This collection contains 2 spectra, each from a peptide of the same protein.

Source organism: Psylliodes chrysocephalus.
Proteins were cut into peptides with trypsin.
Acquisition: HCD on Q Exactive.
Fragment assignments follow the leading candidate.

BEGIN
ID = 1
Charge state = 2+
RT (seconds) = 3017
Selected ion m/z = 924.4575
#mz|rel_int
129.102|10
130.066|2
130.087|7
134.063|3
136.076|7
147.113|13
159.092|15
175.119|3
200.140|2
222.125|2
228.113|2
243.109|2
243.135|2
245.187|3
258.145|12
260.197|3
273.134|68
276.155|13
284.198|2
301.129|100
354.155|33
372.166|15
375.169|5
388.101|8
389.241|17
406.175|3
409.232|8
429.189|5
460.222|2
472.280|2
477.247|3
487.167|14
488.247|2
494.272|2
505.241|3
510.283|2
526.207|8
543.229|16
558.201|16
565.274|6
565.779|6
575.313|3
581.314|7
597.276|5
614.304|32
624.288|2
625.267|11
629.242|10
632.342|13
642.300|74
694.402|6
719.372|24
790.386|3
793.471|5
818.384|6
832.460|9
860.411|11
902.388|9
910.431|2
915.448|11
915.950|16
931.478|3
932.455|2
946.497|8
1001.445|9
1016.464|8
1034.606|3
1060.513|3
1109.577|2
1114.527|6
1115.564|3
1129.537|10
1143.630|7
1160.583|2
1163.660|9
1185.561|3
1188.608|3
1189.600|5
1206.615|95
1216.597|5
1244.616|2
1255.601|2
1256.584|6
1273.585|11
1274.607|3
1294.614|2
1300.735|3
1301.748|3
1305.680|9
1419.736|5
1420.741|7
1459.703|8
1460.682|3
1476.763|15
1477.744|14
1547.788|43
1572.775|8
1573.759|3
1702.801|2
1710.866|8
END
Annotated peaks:
- y1-H2O+, 129.102
- y1-NH3+, 130.087
- imm(Y), 136.076
- y1+, 147.113
- imm(W), 159.092
- internal-AGN, 243.109
- internal-LE, 243.135
- y2-H2O+, 258.145
- a2+, 273.134
- y2+, 276.155
- b2+, 301.129
- b3-H2O+, 354.155
- b3+, 372.166
- internal-PYN, 375.169
- y3+, 389.241
- internal-YAGN, 406.175
- b4+, 429.189
- b5-NH3+, 526.207
- b5+, 543.229
- b10++, 565.274
- b10++ iso1, 565.779
- y4+, 575.313
- a6+, 614.304
- b6-H2O+, 624.288
- b6-NH3+, 625.267
- y5+, 632.342
- b6+, 642.300
- y6+, 719.372
- y7+, 832.460
- precursor-H2O++, 915.448
- precursor-NH3++, 915.950
- y8+, 946.497
- b9+, 1016.464
- y9+, 1109.577
- b10+, 1129.537
- y10-H2O+, 1188.608
- y10-NH3+, 1189.600
- y10+, 1206.615
- b11+, 1216.597
- b12-H2O+, 1255.601
- b12-NH3+, 1256.584
- b12+, 1273.585
- y11+, 1305.680
- y12+, 1419.736
- y12+ iso1, 1420.741
- b13+, 1459.703
- y13+, 1476.763
- y14+, 1547.788
- b14+, 1572.775
- y15+, 1710.866
Candidate peptides:
  HYAGNVPYNISGWLEK, probability 0.99

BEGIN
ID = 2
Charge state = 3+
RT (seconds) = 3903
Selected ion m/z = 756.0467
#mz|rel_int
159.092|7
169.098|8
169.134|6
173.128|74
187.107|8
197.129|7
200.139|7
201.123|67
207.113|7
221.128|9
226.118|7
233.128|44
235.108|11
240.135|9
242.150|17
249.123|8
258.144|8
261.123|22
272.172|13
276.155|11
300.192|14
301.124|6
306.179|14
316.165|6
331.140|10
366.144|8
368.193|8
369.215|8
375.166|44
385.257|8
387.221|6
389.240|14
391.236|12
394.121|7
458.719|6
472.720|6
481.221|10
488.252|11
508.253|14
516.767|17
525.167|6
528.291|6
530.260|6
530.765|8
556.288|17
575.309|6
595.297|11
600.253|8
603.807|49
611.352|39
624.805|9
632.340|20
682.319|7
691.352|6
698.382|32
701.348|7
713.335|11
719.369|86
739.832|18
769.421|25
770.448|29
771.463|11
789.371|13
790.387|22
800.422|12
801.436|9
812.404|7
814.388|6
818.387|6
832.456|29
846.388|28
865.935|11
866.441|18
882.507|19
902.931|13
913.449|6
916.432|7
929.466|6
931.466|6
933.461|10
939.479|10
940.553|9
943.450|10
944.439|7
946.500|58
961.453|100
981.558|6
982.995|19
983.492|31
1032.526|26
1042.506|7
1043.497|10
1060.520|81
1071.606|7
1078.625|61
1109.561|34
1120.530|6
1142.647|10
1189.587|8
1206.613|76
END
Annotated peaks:
- imm(W), 159.092
- internal-VP-CO, 169.134
- internal-IS-CO, 173.128
- internal-VP, 197.129
- internal-IS, 201.123
- internal-YA-CO, 207.113
- a2+, 221.128
- internal-PY-CO, 233.128
- internal-YA, 235.108
- b2+, 249.123
- y2-H2O+, 258.144
- internal-PY, 261.123
- y2+, 276.155
- internal-SGW, 331.140
- internal-GNVP, 368.193
- internal-PYN, 375.166
- y3+, 389.240
- b9-NH3++, 472.720
- internal-PYNI, 488.252
- a5+, 528.291
- b10++, 530.765
- b5+, 556.288
- y10-NH3++, 595.297
- y10++, 603.807
- y5+, 632.340
- y6+, 719.369
- b7+, 790.387
- y7+, 832.456
- y8-NH3+, 929.466
- a9+, 933.461
- b9-H2O+, 943.450
- y8+, 946.500
- b9+, 961.453
- a10+, 1032.526
- b10-H2O+, 1042.506
- b10-NH3+, 1043.497
- b10+, 1060.520
- y9+, 1109.561
- y10-NH3+, 1189.587
- y10+, 1206.613
Candidate peptides:
  FTLGHYAGNVPYNISGWLEK, probability 0.99

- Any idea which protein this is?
  Myosin heavy chain, muscle (PSYICH_LOCUS1747, A0A9P0CBR1).